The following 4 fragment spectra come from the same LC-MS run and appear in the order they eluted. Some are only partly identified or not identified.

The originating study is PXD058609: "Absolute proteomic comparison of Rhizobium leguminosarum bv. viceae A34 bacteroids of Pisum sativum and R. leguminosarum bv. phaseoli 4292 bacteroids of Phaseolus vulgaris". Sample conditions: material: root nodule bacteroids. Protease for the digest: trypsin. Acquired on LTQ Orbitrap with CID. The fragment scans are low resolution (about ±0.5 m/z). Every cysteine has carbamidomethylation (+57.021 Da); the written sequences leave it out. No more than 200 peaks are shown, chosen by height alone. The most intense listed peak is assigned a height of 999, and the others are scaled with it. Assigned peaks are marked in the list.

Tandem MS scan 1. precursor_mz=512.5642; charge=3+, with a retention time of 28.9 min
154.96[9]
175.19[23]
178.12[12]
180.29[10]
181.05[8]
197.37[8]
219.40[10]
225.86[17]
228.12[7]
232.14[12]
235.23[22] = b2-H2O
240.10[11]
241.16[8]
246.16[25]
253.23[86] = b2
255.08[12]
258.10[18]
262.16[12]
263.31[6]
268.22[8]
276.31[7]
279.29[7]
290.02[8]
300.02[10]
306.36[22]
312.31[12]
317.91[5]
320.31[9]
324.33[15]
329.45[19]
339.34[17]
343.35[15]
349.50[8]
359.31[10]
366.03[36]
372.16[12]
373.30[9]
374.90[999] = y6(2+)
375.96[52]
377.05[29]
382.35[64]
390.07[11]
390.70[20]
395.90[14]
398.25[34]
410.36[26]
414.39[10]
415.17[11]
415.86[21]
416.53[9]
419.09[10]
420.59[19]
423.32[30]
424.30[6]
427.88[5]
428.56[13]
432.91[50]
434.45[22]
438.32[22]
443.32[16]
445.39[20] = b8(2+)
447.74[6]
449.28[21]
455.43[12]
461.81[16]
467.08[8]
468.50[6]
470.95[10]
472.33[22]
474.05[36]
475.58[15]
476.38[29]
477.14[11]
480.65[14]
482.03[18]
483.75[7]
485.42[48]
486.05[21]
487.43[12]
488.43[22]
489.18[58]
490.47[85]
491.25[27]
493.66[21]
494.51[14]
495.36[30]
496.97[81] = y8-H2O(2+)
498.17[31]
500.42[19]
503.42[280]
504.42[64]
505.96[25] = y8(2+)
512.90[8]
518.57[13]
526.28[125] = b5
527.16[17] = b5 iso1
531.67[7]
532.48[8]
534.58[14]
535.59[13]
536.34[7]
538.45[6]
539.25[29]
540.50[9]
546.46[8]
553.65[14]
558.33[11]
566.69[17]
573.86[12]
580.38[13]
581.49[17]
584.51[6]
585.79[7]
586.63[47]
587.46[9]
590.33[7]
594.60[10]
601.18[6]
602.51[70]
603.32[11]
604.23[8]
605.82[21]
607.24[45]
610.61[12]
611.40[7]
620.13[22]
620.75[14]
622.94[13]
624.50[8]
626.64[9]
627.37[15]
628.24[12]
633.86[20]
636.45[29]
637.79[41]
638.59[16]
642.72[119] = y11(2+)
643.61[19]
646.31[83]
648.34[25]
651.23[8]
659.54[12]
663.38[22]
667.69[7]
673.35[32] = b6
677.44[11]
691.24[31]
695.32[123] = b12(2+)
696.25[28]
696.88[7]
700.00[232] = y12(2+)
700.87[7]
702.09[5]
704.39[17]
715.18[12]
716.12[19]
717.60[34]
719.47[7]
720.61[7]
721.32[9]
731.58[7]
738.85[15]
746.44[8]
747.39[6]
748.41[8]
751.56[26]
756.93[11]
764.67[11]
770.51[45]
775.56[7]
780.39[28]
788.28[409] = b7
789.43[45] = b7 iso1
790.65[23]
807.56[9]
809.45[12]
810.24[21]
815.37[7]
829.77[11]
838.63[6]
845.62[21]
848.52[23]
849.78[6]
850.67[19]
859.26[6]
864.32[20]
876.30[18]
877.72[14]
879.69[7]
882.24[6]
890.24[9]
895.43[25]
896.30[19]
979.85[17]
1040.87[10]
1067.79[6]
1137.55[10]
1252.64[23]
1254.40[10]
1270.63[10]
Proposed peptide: HDASDFDTRTQDK
Probability correct: 98%
Theoretical neutral mass: 1534.6648 Da
Precursor error: +3.9 ppm
Bond coverage: 7 of 12
Taxon: Rhizobium leguminosarum
Observed mass: 1534.671 Da

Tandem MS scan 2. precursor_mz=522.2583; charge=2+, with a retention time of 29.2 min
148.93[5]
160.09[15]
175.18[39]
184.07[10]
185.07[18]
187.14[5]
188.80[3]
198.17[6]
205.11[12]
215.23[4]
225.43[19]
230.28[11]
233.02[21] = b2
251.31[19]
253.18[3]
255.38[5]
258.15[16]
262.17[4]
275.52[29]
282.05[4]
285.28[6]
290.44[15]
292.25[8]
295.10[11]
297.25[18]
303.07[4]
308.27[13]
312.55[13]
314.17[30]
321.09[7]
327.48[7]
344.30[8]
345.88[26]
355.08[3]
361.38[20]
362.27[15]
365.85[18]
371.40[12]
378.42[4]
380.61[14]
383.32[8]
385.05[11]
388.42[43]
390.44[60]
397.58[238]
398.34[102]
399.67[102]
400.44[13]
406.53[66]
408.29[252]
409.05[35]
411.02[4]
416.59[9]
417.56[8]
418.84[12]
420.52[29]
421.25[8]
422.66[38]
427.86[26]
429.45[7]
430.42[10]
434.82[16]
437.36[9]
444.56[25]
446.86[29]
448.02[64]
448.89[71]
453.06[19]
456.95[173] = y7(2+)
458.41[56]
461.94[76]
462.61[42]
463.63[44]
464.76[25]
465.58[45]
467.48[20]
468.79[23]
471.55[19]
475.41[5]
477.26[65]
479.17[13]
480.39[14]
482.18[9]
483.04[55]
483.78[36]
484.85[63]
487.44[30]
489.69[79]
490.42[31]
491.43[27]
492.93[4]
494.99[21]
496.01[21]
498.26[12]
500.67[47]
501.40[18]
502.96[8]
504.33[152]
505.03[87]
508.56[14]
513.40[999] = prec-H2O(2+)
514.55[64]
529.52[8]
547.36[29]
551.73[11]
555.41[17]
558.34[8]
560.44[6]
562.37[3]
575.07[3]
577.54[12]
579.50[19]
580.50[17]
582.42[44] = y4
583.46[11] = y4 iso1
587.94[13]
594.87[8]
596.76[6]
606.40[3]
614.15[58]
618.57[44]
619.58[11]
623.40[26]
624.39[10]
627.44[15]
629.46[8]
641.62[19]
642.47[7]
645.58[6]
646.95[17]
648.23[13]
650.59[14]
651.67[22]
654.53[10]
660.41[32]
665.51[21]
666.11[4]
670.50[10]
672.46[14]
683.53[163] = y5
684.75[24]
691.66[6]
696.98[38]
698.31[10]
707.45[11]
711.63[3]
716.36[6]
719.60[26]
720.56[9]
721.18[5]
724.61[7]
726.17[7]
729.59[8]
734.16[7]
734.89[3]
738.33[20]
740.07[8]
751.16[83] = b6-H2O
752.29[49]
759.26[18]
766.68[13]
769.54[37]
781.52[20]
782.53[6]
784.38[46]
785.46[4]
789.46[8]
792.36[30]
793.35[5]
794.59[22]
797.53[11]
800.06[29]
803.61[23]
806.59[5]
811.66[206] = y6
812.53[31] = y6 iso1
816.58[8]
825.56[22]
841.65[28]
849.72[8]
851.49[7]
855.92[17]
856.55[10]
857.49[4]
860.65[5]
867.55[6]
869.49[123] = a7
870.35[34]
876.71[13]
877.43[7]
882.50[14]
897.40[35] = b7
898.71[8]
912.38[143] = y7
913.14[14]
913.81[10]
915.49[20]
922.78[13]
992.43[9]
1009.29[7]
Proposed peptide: MTQTCFKK
Probability correct: 75%
Observed mass: 1042.502 Da

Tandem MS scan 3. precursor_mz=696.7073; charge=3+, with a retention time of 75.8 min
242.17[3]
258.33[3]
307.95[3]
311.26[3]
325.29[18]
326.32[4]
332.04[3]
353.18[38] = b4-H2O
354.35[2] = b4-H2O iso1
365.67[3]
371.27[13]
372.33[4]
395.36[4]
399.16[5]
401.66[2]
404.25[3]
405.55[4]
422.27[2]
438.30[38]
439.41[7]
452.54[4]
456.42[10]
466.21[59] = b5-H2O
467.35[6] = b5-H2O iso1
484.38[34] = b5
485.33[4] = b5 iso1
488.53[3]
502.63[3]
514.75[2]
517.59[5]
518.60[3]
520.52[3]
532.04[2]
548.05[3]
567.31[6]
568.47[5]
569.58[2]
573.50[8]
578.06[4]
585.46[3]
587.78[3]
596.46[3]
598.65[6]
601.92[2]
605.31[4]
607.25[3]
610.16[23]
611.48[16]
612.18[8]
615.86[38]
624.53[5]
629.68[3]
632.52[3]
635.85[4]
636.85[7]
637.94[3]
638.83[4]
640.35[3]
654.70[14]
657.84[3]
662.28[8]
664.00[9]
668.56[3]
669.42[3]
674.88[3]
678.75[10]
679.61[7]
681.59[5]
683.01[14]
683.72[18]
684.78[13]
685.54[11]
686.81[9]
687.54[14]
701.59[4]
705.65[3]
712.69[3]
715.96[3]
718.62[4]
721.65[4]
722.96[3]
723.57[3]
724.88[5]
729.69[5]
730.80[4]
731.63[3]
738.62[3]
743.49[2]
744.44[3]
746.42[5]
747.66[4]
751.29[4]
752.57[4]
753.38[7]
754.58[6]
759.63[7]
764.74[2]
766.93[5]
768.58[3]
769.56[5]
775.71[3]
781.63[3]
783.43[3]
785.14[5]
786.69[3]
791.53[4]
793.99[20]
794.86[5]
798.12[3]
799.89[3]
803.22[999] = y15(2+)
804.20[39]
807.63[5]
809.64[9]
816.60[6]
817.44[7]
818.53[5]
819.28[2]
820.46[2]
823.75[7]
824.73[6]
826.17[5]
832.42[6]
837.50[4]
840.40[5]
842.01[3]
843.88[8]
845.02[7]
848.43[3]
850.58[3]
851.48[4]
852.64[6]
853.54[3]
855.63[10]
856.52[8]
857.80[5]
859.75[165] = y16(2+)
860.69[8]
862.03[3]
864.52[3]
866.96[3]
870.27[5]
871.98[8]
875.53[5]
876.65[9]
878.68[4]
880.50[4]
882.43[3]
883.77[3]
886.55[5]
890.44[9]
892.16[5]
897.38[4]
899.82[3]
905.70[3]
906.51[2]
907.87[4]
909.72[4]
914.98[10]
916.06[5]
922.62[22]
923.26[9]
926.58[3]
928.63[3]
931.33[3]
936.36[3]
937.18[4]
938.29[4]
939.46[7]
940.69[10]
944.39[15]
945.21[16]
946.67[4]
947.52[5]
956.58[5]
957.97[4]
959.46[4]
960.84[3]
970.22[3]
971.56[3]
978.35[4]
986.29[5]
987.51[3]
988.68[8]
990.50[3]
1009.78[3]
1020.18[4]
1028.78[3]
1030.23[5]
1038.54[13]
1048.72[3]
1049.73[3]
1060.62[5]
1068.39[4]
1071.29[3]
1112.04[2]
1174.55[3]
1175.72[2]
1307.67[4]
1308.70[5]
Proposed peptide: EAGLIPLSPGDLEIPHTNSK
Probability correct: 90%
Theoretical neutral mass: 2087.0899 Da
Precursor error: +4.9 ppm
Bond coverage: 2 of 19
Taxon: Rhizobium leguminosarum
Observed mass: 2087.100 Da

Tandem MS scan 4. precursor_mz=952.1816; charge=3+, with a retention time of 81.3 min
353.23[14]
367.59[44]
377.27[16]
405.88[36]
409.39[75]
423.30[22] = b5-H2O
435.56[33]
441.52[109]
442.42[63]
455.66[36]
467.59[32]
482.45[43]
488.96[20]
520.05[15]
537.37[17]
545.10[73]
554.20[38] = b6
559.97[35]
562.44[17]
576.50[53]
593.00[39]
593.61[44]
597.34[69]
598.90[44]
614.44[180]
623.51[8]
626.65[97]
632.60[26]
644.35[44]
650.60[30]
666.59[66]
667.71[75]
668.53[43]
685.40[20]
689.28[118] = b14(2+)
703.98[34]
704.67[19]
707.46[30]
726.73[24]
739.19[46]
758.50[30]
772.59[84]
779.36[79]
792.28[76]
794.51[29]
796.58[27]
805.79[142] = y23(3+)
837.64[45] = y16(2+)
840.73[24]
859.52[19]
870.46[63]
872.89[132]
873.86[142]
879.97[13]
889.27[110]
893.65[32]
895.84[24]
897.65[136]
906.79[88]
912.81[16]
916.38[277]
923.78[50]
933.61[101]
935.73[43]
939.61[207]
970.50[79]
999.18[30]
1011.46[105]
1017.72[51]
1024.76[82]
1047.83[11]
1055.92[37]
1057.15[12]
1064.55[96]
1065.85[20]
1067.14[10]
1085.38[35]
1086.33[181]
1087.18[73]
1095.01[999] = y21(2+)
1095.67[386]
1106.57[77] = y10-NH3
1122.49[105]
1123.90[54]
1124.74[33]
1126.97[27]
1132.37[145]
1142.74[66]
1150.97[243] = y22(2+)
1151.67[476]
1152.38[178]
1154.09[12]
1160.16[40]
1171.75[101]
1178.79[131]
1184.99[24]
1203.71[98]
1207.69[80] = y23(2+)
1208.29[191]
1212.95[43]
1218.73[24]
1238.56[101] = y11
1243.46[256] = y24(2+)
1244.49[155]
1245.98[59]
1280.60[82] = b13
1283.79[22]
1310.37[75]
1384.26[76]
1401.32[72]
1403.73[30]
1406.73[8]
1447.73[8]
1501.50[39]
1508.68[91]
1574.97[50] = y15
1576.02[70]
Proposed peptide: LAGQAILPANTMVPAPADAPEFLKYAGK
Probability correct: 85%
Theoretical neutral mass: 2853.5099 Da
Precursor error: +4.6 ppm
Bond coverage: 8 of 27
Taxon: Rhizobium leguminosarum
Observed mass: 2853.523 Da